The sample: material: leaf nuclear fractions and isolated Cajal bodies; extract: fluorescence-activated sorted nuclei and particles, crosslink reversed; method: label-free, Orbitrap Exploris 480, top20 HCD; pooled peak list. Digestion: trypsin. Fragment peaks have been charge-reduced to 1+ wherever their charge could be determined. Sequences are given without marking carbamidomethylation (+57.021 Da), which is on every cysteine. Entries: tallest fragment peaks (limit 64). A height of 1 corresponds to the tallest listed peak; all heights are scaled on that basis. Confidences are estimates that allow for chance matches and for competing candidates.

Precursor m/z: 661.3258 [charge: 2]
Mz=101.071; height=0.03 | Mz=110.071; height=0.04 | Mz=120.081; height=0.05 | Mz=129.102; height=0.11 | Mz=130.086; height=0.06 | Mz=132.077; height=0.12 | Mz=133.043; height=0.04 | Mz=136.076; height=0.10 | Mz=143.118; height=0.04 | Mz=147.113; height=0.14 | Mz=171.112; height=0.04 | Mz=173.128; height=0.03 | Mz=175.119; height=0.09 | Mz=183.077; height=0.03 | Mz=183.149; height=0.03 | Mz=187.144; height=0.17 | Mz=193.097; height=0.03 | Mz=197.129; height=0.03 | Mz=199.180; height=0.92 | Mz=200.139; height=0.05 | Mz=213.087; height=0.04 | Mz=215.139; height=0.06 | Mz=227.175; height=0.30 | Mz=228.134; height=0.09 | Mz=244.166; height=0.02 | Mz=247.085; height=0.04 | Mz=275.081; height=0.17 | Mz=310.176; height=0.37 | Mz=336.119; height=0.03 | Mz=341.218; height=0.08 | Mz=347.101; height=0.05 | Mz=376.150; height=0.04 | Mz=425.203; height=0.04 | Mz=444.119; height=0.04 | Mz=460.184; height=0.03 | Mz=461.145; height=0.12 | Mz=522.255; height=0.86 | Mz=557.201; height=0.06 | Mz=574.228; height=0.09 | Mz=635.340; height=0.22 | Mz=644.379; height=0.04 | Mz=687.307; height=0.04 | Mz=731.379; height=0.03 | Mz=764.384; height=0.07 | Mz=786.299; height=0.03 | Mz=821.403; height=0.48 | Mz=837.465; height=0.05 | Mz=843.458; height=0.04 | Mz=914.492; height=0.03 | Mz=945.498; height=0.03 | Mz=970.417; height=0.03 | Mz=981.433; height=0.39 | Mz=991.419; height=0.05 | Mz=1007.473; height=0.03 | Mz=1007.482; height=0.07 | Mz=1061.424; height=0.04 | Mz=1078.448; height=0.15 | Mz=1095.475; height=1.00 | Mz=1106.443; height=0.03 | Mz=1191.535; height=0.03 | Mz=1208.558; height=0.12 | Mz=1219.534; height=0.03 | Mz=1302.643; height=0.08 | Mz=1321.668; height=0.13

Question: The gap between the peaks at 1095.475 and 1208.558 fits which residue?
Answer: Observed 113.083, residue mass 113.084, matched to leucine or isoleucine (L/I).

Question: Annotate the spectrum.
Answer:
y1 147.11
y2 310.18
y3 425.20
y4 522.26
y5 635.34
y6 764.38
y7 821.40
y8 981.43
y9 1095.48
y10 1208.56
b2 227.18
b3 341.22
b6 687.31
y1-H2O 129.10
y1-NH3 130.09
y9-NH3 1078.45
y10-NH3 1191.54
a2 199.18
internal IN-CO 200.14
internal PD 213.09
internal IN 228.13
internal NC-CO 247.09
internal NC 275.08
internal CGE 347.10
internal PDY 376.15
internal CGEL 460.18
internal NCGE 461.15
immonium C(cam) 133.04
immonium Y 136.08

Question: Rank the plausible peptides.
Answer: IINCGELPDYK
Match probability: 99%
Runners-up: none close